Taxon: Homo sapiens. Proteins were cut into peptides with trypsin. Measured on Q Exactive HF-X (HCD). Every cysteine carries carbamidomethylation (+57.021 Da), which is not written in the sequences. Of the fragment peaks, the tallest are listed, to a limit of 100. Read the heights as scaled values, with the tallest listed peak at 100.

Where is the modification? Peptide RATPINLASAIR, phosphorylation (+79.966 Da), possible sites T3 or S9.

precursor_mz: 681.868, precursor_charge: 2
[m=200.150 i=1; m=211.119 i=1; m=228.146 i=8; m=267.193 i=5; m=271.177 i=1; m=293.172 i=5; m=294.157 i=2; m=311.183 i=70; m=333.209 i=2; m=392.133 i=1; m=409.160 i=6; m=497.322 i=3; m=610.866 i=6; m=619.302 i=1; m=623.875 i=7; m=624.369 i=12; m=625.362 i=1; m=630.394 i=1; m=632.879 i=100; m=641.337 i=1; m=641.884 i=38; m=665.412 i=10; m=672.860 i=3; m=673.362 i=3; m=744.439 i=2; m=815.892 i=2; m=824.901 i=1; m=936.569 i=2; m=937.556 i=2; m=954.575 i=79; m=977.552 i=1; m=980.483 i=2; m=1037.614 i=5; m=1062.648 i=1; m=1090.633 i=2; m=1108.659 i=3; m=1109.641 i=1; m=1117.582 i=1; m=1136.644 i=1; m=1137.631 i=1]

Checked against b3 at 409.160, y7 at 744.439 and y9 at 954.575: T3 fits, no fit for S9. Modified at T3: RAT(+79.97)PINLASAIR.

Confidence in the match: firm
Peak annotations: a2 at 200.150, b2-NH3 at 211.119, b2 at 228.146, y2-NH3 at 271.177, b3-H3PO4 at 311.183, b3-NH3 at 392.133, b3 at 409.160, b5 at 619.302, y6 at 630.394, p-H3PO4 2+ at 632.879, p-H2O 2+ at 672.860, p-NH3 2+ at 673.362, y7 at 744.439, y9-H2O at 936.569, y9-NH3 at 937.556, y9 at 954.575, b10-H3PO4 at 977.552, y10-H3PO4 at 1037.614, b11-H3PO4 at 1090.633, y11-H3PO4 at 1108.659, y10-H2O at 1117.582